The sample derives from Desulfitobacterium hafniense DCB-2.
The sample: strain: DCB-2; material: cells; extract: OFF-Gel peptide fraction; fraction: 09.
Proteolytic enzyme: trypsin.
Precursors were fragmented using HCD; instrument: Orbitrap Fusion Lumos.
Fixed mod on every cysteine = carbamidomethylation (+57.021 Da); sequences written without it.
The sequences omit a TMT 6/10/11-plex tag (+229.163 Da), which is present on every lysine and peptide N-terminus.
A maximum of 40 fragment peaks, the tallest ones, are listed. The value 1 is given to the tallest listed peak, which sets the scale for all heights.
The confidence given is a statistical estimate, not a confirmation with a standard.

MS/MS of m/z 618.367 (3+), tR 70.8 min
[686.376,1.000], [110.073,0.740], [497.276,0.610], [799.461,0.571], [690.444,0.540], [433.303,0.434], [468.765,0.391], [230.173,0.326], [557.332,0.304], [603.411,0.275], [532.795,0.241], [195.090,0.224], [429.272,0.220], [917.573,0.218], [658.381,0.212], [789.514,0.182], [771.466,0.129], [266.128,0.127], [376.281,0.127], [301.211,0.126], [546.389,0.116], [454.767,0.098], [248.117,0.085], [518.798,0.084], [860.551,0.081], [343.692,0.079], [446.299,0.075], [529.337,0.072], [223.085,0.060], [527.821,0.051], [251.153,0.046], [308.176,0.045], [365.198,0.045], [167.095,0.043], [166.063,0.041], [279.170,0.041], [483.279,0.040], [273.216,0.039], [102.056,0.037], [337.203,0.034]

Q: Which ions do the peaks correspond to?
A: y1 376.28; y2 433.30; y3 546.39; y4 603.41; y5 690.44; y6 789.51; y7 860.55; y8 917.57; y9++ 527.82; b1 301.21; b2 429.27; b3 557.33; b4 686.38; b5 799.46; b6++ 468.77; b7++ 497.28; b8++ 532.80; a1 273.22; a3 529.34; a4 658.38; a5 771.47; internal HG-CO 167.10; internal HG 195.09; internal IH 251.15; internal HGA 266.13; internal IHG 308.18; internal HGAV 365.20; imm(E) 102.06; imm(H) 110.07; intact tag 230.17

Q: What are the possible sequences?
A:
  AQQEIHGAVSGLGK: 0.99